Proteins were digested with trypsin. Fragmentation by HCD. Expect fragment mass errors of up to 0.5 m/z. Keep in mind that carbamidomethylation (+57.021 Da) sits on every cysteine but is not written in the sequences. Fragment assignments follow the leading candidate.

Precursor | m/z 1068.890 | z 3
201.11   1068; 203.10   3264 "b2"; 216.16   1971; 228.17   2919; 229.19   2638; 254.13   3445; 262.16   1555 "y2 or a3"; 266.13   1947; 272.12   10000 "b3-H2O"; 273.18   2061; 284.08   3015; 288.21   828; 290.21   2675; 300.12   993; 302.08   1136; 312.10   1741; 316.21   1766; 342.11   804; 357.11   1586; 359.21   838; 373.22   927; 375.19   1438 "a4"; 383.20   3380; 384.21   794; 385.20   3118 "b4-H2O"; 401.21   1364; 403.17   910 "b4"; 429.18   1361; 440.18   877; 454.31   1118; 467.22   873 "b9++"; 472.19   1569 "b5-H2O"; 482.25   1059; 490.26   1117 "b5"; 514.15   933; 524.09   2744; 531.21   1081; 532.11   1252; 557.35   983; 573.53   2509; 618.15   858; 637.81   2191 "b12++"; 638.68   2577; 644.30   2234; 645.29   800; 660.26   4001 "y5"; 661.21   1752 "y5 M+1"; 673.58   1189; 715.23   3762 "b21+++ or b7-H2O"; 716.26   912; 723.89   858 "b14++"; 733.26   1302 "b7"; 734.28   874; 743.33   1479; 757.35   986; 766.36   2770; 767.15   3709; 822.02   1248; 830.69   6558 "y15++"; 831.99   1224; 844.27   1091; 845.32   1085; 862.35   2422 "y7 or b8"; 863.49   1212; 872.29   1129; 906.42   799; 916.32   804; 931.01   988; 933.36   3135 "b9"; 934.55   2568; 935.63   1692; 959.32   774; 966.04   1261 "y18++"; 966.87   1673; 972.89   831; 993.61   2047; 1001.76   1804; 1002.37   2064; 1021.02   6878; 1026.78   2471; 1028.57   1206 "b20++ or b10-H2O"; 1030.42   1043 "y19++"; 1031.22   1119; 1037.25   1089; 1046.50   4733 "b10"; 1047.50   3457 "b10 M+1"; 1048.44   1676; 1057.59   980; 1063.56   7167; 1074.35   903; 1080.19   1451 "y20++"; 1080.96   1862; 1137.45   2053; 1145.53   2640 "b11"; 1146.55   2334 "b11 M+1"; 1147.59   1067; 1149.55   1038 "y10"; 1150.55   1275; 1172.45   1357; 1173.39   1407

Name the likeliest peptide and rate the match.
TTSISKDEAIVEATVKPVDASSLSDRIEDK
Confidence: 0.99

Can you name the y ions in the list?
y5, y10, y15, y18, y19 and y20.